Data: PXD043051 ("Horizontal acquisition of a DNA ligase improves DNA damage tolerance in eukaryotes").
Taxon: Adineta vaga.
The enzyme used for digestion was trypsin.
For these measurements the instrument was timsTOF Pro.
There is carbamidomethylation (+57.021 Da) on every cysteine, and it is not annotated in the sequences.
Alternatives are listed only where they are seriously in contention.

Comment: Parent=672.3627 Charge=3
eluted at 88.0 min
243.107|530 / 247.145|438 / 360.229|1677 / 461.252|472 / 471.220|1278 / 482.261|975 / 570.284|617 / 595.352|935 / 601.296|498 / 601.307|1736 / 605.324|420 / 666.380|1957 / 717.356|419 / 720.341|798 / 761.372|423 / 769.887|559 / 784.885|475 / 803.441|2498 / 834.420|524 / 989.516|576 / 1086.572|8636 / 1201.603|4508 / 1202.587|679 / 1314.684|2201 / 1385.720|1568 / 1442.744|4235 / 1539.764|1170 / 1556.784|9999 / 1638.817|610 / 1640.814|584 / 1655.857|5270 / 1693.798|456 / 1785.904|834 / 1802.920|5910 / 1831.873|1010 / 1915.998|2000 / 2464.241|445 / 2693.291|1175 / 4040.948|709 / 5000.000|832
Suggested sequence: VLFVNGAIDPWHALSFTK
Assignment confidence: very high
Modifications: none; Elemental formula: C97H143N23O24; Theoretical neutral mass: 2014.0676 Da; Mass error: -0.7 ppm; Matched intensity: 84%; Backbone bonds with an ion: 14 of 17; Order not shown by the fragments: S15-K18
Assigned peaks:
ion	m/z
y14	1556.784
y9	1086.572
y16	1802.920
y15	1655.857
y10	1201.603
y13	1442.744
y7	803.441
y11	1314.684
y17	1915.998
y6	666.380
y10^2	601.307
b3	360.229
y12	1385.720
y14-17	1539.764
y4	482.261
y5	595.352
y16-17	1785.904
y15-17	1638.817
y8	989.516
y14-18^2	769.887
internal-NGA	243.107
internal-FV	247.145
internal-PWHAL	605.324